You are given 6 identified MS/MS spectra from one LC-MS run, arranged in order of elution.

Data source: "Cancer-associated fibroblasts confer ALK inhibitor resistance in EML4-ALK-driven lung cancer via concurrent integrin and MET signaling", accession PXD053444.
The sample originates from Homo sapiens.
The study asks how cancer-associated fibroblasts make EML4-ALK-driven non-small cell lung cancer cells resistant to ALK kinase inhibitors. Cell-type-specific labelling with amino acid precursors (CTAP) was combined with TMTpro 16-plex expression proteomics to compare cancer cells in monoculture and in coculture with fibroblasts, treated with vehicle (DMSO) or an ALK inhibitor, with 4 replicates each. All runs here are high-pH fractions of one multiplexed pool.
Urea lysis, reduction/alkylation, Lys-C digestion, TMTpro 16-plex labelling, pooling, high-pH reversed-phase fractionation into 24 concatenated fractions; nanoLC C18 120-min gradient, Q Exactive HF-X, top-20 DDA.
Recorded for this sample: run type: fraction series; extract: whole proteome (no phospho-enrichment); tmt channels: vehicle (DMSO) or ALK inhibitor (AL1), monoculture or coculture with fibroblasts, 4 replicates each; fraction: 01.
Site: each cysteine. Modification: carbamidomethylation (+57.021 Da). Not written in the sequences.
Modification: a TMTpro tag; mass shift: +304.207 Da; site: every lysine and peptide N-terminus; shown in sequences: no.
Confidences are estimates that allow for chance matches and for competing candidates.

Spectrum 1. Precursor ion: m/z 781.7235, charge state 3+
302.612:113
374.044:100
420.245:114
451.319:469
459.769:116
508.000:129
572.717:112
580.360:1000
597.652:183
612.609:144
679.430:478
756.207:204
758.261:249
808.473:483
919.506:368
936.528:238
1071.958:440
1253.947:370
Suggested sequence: DHEDYNSELQEVEK (90%)
Chemical formula: C88[13C]14H157N21[15N]4O37
Mass error: -1.6 ppm
Cleavages seen: 6 of 13
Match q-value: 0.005
Order not shown by the fragments: H2-L9
Peak identities:
y(2): 580.360
y(4): 808.473
y(3): 679.430
y(1): 451.319
y(5)-NH3: 919.506
y(5): 936.528
y(5)-H2O 2+: 459.769
b(1): 420.245

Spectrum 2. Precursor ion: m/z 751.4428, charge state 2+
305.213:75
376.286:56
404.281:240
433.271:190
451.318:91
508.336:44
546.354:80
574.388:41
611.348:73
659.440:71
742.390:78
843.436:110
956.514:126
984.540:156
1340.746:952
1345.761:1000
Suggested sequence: QILTMCK (99%)
Chemical formula: C53[13C]14H118N12[15N]4O17S2
Mass error: +3.8 ppm
Cleavages seen: 6 of 6
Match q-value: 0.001
Order not shown by the fragments: none
Peak identities:
b(1): 433.271
y(5): 956.514
y(4): 843.436
y(1): 451.318
b(2): 546.354
y(3): 742.390
cleaved tag: 305.213
y(2): 611.348
b(3): 659.440

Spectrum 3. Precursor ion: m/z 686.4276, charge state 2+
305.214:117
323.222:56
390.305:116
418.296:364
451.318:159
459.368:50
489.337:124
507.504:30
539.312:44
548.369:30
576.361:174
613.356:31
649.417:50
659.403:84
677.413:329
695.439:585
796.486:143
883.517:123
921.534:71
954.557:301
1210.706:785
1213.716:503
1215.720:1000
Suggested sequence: LASTPFK (99%)
Chemical formula: C52[13C]14H108N10[15N]4O16
Mass error: -0.9 ppm
Cleavages seen: 5 of 6
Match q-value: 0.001
Order not shown by the fragments: P5-F6
Peak identities:
y(3): 695.439
b(1): 418.296
b(4): 677.413
y(6): 954.557
b(3): 576.361
y(1): 451.318
y(4): 796.486
b(2): 489.337
y(5): 883.517
cleaved tag: 305.214
a(1): 390.305
b(4)-H2O: 659.403
b(6): 921.534
a(4): 649.417
a(3): 548.369

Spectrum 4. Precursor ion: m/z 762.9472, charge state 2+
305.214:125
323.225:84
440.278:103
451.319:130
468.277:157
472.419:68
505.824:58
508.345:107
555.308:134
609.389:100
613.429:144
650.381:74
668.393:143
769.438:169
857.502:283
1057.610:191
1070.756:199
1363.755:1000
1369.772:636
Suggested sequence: YSITFTGK (99%)
Chemical formula: C59[13C]14H115N11[15N]4O19
Mass error: -3.0 ppm
Cleavages seen: 7 of 7
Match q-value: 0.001
Order not shown by the fragments: none
Peak identities:
y(5): 857.502
y(7): 1057.610
b(4): 769.438
b(1): 468.277
b(3): 668.393
b(2): 555.308
y(1): 451.319
cleaved tag: 305.214
y(2): 508.345
a(1): 440.278
y(3): 609.389
b(3)-H2O: 650.381

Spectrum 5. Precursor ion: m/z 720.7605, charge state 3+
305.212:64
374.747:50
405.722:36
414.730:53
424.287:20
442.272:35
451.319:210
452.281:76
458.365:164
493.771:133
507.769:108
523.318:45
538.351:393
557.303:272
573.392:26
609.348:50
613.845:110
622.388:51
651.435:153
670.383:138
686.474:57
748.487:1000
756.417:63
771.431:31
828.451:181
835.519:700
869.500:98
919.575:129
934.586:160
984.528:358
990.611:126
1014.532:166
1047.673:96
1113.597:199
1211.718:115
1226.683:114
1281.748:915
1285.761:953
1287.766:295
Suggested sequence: HEVTGWVLVSPLSK (99%)
Chemical formula: C88[13C]14H164N20[15N]4O26
Mass error: -0.1 ppm
Cleavages seen: 12 of 13
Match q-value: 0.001
Order not shown by the fragments: E2-V3
Peak identities:
y(4): 748.487
y(5): 835.519
y(2): 538.351
b(7) 2+: 557.303
y(1): 451.319
b(7): 1113.597
b(5): 828.451
b(6): 1014.532
y(6): 934.586
y(3): 651.435
b(3): 670.383
b(8): 1226.683
b(8) 2+: 613.845
b(6) 2+: 507.769
y(7): 1047.673
cleaved tag: 305.212
b(5) 2+: 414.730
y(4) 2+: 374.747
b(5)-H2O 2+: 405.722
b(1): 442.272
b(4): 771.431

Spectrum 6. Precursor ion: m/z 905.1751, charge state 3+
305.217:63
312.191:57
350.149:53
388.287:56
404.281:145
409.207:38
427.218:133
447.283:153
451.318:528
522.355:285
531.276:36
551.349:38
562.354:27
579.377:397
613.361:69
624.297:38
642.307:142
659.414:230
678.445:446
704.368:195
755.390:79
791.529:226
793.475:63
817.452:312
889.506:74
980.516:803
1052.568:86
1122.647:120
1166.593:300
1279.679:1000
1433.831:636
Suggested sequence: VFLENVIRDAVTYTEHAK (90%)
Chemical formula: C111[13C]14H199N27[15N]4O35
Mass error: -2.3 ppm
Cleavages seen: 8 of 17
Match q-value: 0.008
Order not shown by the fragments: L3-E4, N5-T12, T14-E15
Peak identities:
y(1): 451.318
y(2): 522.355
y(3): 659.414
b(1): 404.281
y(6): 1052.568
y(5): 889.506
b(4): 793.475
b(2): 551.349